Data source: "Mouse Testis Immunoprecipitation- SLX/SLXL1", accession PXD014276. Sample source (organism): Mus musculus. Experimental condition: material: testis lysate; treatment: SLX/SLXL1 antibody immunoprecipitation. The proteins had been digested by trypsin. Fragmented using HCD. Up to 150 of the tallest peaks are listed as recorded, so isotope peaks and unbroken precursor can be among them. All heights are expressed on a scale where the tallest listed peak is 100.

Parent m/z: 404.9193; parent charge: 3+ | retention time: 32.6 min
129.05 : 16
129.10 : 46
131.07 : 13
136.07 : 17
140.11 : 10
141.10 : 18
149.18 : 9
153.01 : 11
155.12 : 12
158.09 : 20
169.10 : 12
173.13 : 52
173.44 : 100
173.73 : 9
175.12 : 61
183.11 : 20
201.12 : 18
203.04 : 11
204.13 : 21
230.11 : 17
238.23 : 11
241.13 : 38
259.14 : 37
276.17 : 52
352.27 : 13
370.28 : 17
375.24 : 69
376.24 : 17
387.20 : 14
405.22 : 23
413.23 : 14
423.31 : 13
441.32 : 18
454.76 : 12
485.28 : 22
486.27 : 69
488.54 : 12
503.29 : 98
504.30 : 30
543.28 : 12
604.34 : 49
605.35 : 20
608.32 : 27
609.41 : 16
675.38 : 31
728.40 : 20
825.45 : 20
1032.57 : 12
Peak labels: y1+ 175.12; y2+ 276.17; y3+ 375.24; y4+ 503.29; y5+ 604.34; y6+ 675.38; b2++ 129.10; b3+ 370.28; b6+ 609.41; y1-NH3+ 158.09; y2-NH3+ 259.14; y4-H2O+ 485.28; y4-NH3+ 486.27; y7-H2O+ 728.40; y8-H2O+ 825.45; y8-H2O++ 413.23; b3-H2O+ 352.27; PA-CO internal 141.10; PA internal 169.10; VT-CO internal 173.13; VT-H2O internal 183.11; VT internal 201.12; TQ internal 230.11; y3+ isotope 376.24; y4+ isotope 504.30
Plausible peptides: {"KKLPAATQVTR": "99%"}
Molecular formula: C53H97N17O15
Calculated mass: 1211.7350 Da
Precursor error: +0.9 ppm
Bond coverage: 8 of 10
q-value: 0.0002
From protein: Coiled-coil domain-containing protein 160 (Ccdc160, Q3UYG1)
Organism: Mus musculus
Observed mass: 1211.736 Da
Residues whose order the peaks leave open: P4-A5